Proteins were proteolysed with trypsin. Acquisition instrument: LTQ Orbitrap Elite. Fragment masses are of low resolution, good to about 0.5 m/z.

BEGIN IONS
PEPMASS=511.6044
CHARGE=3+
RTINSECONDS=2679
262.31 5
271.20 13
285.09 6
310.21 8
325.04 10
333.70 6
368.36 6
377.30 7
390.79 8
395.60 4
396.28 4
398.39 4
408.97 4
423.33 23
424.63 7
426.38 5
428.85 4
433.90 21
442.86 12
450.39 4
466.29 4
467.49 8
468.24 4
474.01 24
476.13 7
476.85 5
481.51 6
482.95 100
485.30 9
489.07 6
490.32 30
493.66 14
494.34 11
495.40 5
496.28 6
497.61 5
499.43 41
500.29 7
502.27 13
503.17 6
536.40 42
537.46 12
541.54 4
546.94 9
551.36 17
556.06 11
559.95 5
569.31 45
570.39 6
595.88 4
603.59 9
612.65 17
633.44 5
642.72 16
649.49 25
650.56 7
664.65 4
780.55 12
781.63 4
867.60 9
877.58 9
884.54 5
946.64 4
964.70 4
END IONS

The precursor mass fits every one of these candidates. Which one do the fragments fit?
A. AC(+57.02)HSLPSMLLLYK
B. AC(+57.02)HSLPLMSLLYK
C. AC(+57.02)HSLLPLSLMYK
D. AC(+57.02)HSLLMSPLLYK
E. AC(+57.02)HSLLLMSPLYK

A
Matched b and y ion counts: 20 for A, 14 for B, 10 for C, 13 for D and 10 for E.

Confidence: very strong, 99%
Peak annotations:
mz,ion
482.95,y8^2
569.31,b5
536.40,y4
499.43,b9^2
490.32,b9-H2O^2
649.49,y5
474.01,y8-H2O^2
423.33,y3
433.90,b8-H2O^2
551.36,b5-H2O
612.65,b11^2
780.55,y6
537.46,y4 isotope
442.86,b8^2
556.06,b10^2
867.60,y7
603.59,b11-H2O^2
546.94,b10-H2O^2
310.21,y2
390.79,y6^2
650.56,y5 isotope
377.30,b7^2
570.39,b5 isotope
333.70,b6^2
884.54,b8
946.64,y8-H2O
964.70,y8
781.63,y6 isotope